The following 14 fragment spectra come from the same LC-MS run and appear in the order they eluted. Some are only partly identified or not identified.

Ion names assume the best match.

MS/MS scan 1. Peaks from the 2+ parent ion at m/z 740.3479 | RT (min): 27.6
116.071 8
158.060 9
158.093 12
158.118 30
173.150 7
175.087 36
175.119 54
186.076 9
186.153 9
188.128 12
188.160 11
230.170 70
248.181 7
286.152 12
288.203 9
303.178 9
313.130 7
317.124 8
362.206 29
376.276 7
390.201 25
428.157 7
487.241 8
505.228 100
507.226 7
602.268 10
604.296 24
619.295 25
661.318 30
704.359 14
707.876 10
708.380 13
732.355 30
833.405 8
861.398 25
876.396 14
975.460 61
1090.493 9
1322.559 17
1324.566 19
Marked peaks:
* 175.119 = y1 +R
* 303.178 = y2 +Q
* 619.295 = y4 +NW(ox)
* 876.396 = y7 +GAE
* 975.460 = y8 +V
* 1090.493 = y9 +D
* 390.201 = b1 +(tmt)-C(cam)
* 505.228 = b2 +D
* 604.296 = b3 +V
* 661.318 = b4 +G
* 732.355 = b5 +A
* 861.398 = b6 +E
* 158.093 = y1-NH3
* 286.152 = y2-NH3
* 487.241 = y3-H2O
* 602.268 = y4-NH3
* 362.206 = a1
* 704.359 = a5
* 833.405 = a6
* 317.124 = NW(ox) internal
* 230.170 = whole tag
Peptide candidates:
1. (tmt)-C(cam)DVGAENW(ox)QR [0.75]

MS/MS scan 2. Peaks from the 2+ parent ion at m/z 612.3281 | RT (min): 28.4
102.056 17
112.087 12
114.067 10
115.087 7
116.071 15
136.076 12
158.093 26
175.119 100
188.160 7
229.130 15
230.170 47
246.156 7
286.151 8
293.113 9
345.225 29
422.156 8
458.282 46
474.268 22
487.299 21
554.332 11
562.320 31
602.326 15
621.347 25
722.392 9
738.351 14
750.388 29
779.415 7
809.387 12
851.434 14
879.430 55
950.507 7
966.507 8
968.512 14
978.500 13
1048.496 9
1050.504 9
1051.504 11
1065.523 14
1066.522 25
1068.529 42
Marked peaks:
* 175.119 = y1 +R
* 246.156 = y2 +A
* 345.225 = y3 +V
* 474.268 = y4 +E
* 458.282 = b1 +(tmt)-K(succ)
* 621.347 = b2 +Y
* 750.388 = b3 +E
* 879.430 = b4 +E
* 978.500 = b5 +V
* 158.093 = y1-NH3
* 229.130 = y2-NH3
* 722.392 = a3
* 851.434 = a4
* 950.507 = a5
* 293.113 = YE internal
* 422.156 = YEE internal
* 102.056 = immonium E
* 112.087 = immonium R-NH3
* 136.076 = immonium Y
* 230.170 = whole tag
Peptide candidates:
1. (tmt)-K(succ)YEEVAR [0.90]

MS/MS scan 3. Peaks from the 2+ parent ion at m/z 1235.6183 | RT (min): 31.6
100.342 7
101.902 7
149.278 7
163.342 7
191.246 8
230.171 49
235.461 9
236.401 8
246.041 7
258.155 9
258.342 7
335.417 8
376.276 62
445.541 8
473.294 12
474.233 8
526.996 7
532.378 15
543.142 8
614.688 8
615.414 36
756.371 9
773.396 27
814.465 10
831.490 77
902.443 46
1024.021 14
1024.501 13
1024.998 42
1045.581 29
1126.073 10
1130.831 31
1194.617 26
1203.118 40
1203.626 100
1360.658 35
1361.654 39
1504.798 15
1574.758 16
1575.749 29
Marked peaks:
* 376.276 = y1 +K(tmt)
* 532.378 = y2 +R
* 773.396 = b4
* 902.443 = b5 +E
* 1360.658 = b9
* 1574.758 = b11 +VD
* 615.414 = y3-CH4SO
* 831.490 = y5-CH4SO
* 1045.581 = y7-CH4SO
* 756.371 = b4-NH3
* 1203.118 = p-CH4SO^2
* 230.171 = whole tag
* 1203.626 = p-CH4SO^2+i
* 1361.654 = b9+i
* 1575.749 = b11+i
Peptide candidates:
1. (tmt)-EREEEPVFDVDSEM(ox)RK(tmt) at M+1 [0.75]

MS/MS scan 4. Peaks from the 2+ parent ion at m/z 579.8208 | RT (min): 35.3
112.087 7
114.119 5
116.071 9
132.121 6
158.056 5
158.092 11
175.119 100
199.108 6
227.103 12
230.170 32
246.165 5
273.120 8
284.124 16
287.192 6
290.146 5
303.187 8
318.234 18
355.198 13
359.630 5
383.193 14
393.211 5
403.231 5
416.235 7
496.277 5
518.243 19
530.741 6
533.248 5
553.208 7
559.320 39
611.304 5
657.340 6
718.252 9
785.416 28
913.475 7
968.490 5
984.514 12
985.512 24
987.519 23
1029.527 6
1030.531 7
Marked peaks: none
Peptide candidates: none found

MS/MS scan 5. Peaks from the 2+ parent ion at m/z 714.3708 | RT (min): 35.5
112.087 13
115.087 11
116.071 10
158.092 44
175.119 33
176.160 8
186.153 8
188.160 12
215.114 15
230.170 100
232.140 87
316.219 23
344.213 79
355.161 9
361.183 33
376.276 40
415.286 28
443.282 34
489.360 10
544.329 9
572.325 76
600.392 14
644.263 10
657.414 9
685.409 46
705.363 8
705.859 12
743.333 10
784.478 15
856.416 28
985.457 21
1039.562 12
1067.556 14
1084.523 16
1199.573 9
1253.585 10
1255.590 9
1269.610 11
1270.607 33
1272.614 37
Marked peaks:
* 175.119 = y1 +R
* 232.140 = y2 +G
* 361.183 = y3 +E
* 644.263 = y6 +D(-h2o)GE
* 743.333 = y7 +V
* 856.416 = y8 +L
* 985.457 = y9 +E
* 1084.523 = y10 +V
* 344.213 = b1 +(tmt)-N
* 443.282 = b2 +V
* 572.325 = b3 +E
* 685.409 = b4 +L
* 784.478 = b5 +V
* 1067.556 = b8 +D(-h2o)GE
* 158.092 = y1-NH3
* 215.114 = y2-NH3
* 316.219 = a1
* 415.286 = a2
* 544.329 = a3
* 657.414 = a4
* 1039.562 = a8
* 705.363 = p-H2O^2
* 705.859 = p-NH3^2
* 112.087 = immonium R-NH3
* 230.170 = whole tag
Peptide candidates:
1. (tmt)-NVELVD(-h2o)GEEGR [0.75]
2. (tmt)-NVELVDGE(-h2o)EGR [0.10]
Same sequence; the site is what is uncertain.

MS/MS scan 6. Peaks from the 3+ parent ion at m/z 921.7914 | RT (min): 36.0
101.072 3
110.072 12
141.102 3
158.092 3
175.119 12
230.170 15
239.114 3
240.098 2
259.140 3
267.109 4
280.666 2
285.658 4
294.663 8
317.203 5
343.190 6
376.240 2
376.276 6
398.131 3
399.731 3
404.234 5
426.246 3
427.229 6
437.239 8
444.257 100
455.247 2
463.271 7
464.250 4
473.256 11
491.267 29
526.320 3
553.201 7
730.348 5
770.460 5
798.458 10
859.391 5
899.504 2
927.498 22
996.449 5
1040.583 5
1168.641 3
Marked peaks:
* 175.119 = y1 +R
* 444.257 = y4 +PAT
* 730.348 = y7 +NGD
* 859.391 = y8 +E
* 996.449 = y9 +H
* 317.203 = b1 +(tmt)-S
* 404.234 = b2 +S
* 491.267 = b3 +S
* 798.458 = b6 +PPI
* 927.498 = b7 +E
* 1040.583 = b8 +I
* 1168.641 = b9 +Q
* 158.092 = y1-NH3
* 259.140 = y2-NH3
* 426.246 = y4-H2O
* 427.229 = y4-NH3
* 473.256 = b3-H2O
* 376.240 = a2
* 463.271 = a3
* 770.460 = a6
* 899.504 = a7
* 239.114 = HE-CO internal
* 267.109 = HE internal
* 437.239 = PPIE internal
* 101.072 = immonium Q
* 110.072 = immonium H
* 230.170 = whole tag
Peptide candidates:
1. (tmt)-SSSPPIEIQQNGDALHENGDPATR at M+1 [0.95]

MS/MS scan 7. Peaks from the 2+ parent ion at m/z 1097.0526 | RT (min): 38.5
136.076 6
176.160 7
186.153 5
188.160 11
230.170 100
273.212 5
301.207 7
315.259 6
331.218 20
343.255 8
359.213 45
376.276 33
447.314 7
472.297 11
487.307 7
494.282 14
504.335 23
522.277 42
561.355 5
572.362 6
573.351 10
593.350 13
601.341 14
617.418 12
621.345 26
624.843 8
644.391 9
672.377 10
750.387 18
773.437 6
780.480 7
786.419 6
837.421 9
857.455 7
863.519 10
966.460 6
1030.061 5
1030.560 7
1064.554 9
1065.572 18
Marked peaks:
* 376.276 = y1 +K(tmt)
* 504.335 = y2 +Q
* 617.418 = y3 +I
* 780.480 = y4 +Y
* 359.213 = b1 +(tmt)-E
* 522.277 = b2 +Y
* 621.345 = b3 +V
* 750.387 = b4 +E
* 837.421 = b5 +S
* 966.460 = b6 +E
* 487.307 = y2-NH3
* 863.519 = y5-CH4SO
* 331.218 = a1
* 494.282 = a2
* 593.350 = a3
* 1064.554 = p-CH4SO^2
* 136.076 = immonium Y
* 230.170 = whole tag
Peptide candidates:
1. (tmt)-EYVESENGQM(ox)YIQK(tmt) at M+1 [0.98]

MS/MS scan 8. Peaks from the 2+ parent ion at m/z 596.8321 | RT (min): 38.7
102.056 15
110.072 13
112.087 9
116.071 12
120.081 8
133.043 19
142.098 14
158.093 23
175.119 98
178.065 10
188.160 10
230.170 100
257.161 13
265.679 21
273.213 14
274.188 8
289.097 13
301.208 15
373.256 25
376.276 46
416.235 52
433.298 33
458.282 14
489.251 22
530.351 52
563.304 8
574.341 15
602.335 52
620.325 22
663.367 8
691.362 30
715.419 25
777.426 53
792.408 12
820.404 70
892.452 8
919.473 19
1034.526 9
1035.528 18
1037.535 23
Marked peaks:
* 175.119 = y1 +R
* 274.188 = y2 +V
* 777.426 = y6
* 892.452 = y7 +D
* 301.208 = b1 +(tmt)-A
* 416.235 = b2 +D
* 919.473 = b6
* 158.093 = y1-NH3
* 257.161 = y2-NH3
* 273.213 = a1
* 112.087 = immonium R-NH3
* 230.170 = whole tag
Peptide candidates:
1. (tmt)-ADDVVW(kyn)VR [0.75]
2. (tmt)-ADDVW(kyn)VVR [0.10]
The peaks leave doubt about the order of one residue pair.

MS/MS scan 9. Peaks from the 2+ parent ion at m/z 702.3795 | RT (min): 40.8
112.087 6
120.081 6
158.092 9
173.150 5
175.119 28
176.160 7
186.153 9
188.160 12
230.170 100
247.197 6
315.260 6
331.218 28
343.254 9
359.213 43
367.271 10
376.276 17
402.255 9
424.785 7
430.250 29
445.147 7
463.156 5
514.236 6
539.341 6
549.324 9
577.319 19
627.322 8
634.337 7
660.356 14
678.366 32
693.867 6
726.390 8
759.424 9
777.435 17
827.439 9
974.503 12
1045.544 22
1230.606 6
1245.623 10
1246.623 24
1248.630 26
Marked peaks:
* 175.119 = y1 +R
* 514.236 = y4 +D(-h2o)QN
* 627.322 = y5 +I
* 726.390 = y6 +V
* 827.439 = y7 +T
* 974.503 = y8 +F
* 1045.544 = y9 +A
* 359.213 = b1 +(tmt)-E
* 430.250 = b2 +A
* 577.319 = b3 +F
* 678.366 = b4 +T
* 777.435 = b5 +V
* 158.092 = y1-NH3
* 660.356 = b4-H2O
* 759.424 = b5-H2O
* 331.218 = a1
* 402.255 = a2
* 549.324 = a3
* 693.867 = p-NH3^2
* 112.087 = immonium R-NH3
* 120.081 = immonium F
* 230.170 = whole tag
Peptide candidates:
1. (tmt)-EAFTVID(-h2o)QNR [0.85]

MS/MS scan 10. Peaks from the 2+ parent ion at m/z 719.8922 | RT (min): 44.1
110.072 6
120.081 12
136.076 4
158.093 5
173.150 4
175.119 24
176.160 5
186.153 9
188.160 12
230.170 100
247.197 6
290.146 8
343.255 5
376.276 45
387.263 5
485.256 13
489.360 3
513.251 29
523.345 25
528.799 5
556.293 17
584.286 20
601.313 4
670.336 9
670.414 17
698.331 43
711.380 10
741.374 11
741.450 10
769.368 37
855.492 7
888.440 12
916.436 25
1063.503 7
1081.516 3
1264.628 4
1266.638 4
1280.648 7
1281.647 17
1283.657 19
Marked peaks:
* 376.276 = y1 +K(tmt)
* 523.345 = y2 +F
* 670.414 = y3 +F
* 741.450 = y4 +A
* 855.492 = y5 +N
* 513.251 = b3 +(tmt)-D(-h2o)EG
* 584.286 = b4 +A
* 698.331 = b5 +N
* 769.368 = b6 +A
* 916.436 = b7 +F
* 1063.503 = b8 +F
* 485.256 = a3
* 556.293 = a4
* 670.336 = a5
* 741.374 = a6
* 888.440 = a7
* 711.380 = p-NH3^2
* 120.081 = immonium F
* 230.170 = whole tag
Peptide candidates:
1. (tmt)-D(-h2o)EGANAFFK(tmt) [0.75]
2. (tmt)-DE(-h2o)GANAFFK(tmt) [0.10]
Same sequence; the site is what is uncertain.

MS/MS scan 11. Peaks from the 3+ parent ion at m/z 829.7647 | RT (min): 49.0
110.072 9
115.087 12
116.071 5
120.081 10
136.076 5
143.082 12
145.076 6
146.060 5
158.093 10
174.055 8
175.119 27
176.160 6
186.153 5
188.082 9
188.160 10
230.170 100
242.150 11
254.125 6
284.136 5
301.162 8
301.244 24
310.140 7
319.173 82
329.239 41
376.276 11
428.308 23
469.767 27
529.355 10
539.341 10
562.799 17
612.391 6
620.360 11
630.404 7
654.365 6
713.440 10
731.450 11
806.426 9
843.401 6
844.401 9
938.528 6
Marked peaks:
* 175.119 = y1 +R
* 319.173 = y3 +GS
* 938.528 = y6 +K(tmt)FD
* 469.767 = y6^2
* 562.799 = y8^2 +AD
* 329.239 = b1 +(tmt)-V
* 428.308 = b2 +V
* 529.355 = b3 +T
* 630.404 = b4 +T
* 731.450 = b5 +T
* 158.093 = y1-NH3
* 301.162 = y3-H2O
* 612.391 = b4-H2O
* 713.440 = b5-H2O
* 301.244 = a1
* 620.360 = DK(tmt)F internal
* 120.081 = immonium F
* 230.170 = whole tag
Peptide candidates:
1. (tmt)-VVTTTLW(diox)GEDADK(tmt)FDGSR [0.80]

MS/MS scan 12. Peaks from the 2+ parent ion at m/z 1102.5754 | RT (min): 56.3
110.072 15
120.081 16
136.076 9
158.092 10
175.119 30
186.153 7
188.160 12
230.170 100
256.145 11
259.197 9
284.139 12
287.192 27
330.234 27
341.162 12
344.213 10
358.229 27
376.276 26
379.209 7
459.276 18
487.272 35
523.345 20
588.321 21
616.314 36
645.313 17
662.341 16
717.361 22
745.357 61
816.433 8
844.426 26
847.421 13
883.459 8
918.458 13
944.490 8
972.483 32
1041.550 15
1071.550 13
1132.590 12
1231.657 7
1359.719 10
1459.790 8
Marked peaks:
* 175.119 = y1 +R
* 379.209 = y3 +GF
* 662.341 = y5 +PW
* 847.421 = y8 +GGA
* 918.458 = y9 +A
* 1132.590 = y11 +TL
* 1231.657 = y12 +V
* 1359.719 = y13 +Q
* 287.192 = b1 +(tmt)-G
* 358.229 = b2 +A
* 487.272 = b3 +E
* 616.314 = b4 +E
* 745.357 = b5 +E
* 844.426 = b6 +V
* 972.483 = b7 +Q
* 1071.550 = b8 +V
* 158.092 = y1-NH3
* 645.313 = y5-NH3
* 259.197 = a1
* 330.234 = a2
* 459.276 = a3
* 588.321 = a4
* 717.361 = a5
* 816.433 = a6
* 944.490 = a7
* 256.145 = PW-CO internal
* 284.139 = PW internal
* 341.162 = PWG internal
* 120.081 = immonium F
* 230.170 = whole tag
Peptide candidates:
1. (tmt)-GAEEEVQVTLAGGAPWGFR at M+1 [0.99]

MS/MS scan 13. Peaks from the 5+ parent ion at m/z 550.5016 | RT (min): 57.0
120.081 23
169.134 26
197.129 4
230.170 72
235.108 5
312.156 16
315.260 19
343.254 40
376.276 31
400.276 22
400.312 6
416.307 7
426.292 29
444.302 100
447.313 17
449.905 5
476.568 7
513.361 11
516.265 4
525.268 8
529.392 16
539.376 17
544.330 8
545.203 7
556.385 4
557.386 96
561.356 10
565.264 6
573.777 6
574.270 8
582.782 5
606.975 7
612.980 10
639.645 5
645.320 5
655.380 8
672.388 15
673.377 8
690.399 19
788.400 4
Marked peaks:
* 376.276 = y1 +K(tmt)
* 447.313 = y2 +A
* 561.356 = y3 +N
* 690.399 = y4 +E
* 655.380 = y7^2 +K(tmt)FD
* 343.254 = b1 +(tmt)-I
* 444.302 = b2 +T
* 557.386 = b3 +L
* 544.330 = y3-NH3
* 672.388 = y4-H2O
* 673.377 = y4-NH3
* 788.400 = y5-NH3
* 426.292 = b2-H2O
* 539.376 = b3-H2O
* 315.260 = a1
* 416.307 = a2
* 529.392 = a3
* 169.134 = PV-CO internal
* 197.129 = PV internal
* 312.156 = PVD internal
* 120.081 = immonium F
* 230.170 = whole tag
Peptide candidates:
1. (tmt)-ITLPVDFVTADK(tmt)FDENAK(tmt), carrying a calcium ion in place of two protons (+37.947 Da) at an undetermined site [0.40]

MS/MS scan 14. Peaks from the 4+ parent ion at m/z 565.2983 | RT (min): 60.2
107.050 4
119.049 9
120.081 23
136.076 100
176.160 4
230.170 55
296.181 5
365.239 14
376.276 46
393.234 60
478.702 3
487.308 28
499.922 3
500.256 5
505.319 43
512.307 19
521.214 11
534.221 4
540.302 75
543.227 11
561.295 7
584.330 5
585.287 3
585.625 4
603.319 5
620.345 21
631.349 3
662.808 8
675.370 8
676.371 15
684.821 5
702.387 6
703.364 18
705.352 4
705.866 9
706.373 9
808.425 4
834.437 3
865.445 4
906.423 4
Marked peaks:
* 376.276 = y1 +K(tmt)
* 505.319 = y2 +E
* 584.330 = y8^2
* 393.234 = b1 +(tmt)-Y
* 540.302 = b2 +F
* 703.364 = b3 +Y
* 487.308 = y2-H2O
* 365.239 = a1
* 512.307 = a2
* 675.370 = a3
* 120.081 = immonium F
* 136.076 = immonium Y
* 230.170 = whole tag
Peptide candidates:
1. (tmt)-YFYTGTEILGLIDEK(tmt) plus a calcium ion in place of two protons (+37.947 Da), site not determined [0.40]

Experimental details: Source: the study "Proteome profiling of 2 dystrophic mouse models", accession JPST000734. Sample: Mus musculus. Conditions of this sample: strain: C57BL/6 background; material: tibialis anterior muscle; health: mixed: healthy and Duchenne muscular dystrophy models; time: 16 weeks of age; multiplexed genotypes: wild type, mdx, mdx52 (3 mice each); fraction: IEF fraction 32. Digestion: trypsin. Instrument used: Q Exactive. Fragmentation used: HCD.